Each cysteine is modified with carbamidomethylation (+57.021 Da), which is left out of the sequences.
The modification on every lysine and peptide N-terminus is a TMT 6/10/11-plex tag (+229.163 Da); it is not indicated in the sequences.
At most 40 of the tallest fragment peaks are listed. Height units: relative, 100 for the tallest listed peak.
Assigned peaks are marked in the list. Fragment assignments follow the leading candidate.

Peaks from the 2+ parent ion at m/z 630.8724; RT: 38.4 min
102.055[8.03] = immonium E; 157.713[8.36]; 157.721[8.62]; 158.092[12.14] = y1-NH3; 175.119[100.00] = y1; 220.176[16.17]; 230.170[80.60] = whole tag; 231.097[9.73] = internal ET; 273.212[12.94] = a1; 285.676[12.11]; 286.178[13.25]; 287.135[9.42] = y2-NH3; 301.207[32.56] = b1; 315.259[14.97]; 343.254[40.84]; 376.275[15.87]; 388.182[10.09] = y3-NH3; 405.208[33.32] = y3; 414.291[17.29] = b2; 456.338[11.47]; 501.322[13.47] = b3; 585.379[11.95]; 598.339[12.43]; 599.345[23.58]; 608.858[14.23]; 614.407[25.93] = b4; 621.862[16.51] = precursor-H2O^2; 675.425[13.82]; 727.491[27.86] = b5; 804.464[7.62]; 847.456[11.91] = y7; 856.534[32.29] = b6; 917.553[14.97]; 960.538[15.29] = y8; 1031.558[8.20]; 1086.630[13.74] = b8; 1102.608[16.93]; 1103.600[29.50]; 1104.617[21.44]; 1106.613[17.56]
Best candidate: ALSLLETER
Assignment confidence: very high
Modifications: only the fixed ones | Elemental formula: C52[13C]4H98N13[15N]O18 | Mass error: +1.1 ppm | Bonds covered: 7 of 8 | Protein: ParB/Sulfiredoxin domain-containing protein (E8L03_15305, A0ABX6NI30) | Neutral mass: 1259.730 Da

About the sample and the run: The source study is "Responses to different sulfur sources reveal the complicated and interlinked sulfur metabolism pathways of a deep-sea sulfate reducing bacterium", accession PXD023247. The sample is from Oceanidesulfovibrio marinus. Conditions of this sample: run type: fraction series; strain: CS1; material: cells. The protease used was trypsin. Instrument and fragmentation method: Q Exactive Plus, HCD.